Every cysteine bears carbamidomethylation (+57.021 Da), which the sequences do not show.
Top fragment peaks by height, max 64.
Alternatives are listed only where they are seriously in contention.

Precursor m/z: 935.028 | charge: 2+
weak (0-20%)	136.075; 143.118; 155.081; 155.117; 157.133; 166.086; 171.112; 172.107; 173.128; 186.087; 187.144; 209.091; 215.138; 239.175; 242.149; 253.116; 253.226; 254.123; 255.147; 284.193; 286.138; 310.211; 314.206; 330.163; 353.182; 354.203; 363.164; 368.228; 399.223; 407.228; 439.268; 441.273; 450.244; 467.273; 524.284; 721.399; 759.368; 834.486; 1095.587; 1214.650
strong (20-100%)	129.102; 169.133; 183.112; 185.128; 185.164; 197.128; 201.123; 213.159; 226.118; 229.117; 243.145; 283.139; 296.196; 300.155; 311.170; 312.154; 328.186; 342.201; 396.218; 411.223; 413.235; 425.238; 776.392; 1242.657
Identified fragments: 166.086 -> y(1) +F; 253.116 -> y(2) +S; 776.392 -> y(7); 1214.650 -> y(11); 213.159 -> b(2) +VL; 328.186 -> b(3) +D; 441.273 -> b(4) +L; 363.164 -> y(3)-H2O; 759.368 -> y(7)-NH3; 185.164 -> a(2); 283.139 -> internal PGQ; 310.211 -> internal IPV; 311.170 -> internal PVN; 312.154 -> internal DLT-H2O; 330.163 -> internal DLT; 342.201 -> internal LDL; 439.268 -> internal PVNK; 524.284 -> internal PGQLQ
Best hit: VLDLTIPVNKPGQLQSF
Match confidence: 75%
Not ruled out: n/a
Precursor neutral mass: 1868.041 Da

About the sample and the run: Proteins were proteolysed with trypsin. Fragmentation used: HCD.